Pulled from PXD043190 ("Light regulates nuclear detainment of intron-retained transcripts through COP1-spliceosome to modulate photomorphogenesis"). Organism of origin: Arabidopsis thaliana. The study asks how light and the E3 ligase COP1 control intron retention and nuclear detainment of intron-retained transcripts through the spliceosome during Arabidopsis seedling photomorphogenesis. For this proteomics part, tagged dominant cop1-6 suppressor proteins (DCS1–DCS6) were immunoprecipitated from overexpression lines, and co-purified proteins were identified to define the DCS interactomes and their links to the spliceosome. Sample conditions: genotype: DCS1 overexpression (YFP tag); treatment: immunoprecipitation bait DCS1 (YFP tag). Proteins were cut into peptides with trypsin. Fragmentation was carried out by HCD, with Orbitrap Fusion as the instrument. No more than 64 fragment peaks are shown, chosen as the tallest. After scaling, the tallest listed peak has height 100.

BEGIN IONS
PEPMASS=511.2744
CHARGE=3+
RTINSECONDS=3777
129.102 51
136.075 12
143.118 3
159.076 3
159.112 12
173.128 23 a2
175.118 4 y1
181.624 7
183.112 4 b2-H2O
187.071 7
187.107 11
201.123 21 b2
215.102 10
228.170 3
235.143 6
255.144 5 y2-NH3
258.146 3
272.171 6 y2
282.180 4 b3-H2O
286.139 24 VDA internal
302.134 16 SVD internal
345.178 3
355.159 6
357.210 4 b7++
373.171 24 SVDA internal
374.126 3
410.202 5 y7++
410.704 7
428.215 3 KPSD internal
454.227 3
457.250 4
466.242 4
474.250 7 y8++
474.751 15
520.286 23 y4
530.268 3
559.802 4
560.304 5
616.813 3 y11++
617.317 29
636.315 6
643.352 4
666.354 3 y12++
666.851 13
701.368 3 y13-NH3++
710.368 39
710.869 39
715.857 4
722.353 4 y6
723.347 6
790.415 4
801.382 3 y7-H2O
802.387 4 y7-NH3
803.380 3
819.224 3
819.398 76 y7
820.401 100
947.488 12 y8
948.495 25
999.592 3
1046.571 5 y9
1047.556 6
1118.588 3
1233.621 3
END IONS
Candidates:
#1 ISVDAVKPSDTFPR (very high)
Modifications: none | Calculated monoisotopic mass: 1530.8042 Da | Intensity explained: 37% | Bonds covered: 9 of 13 | Measured neutral mass: 1530.801 Da | Peptide ends: one end was not made by the enzyme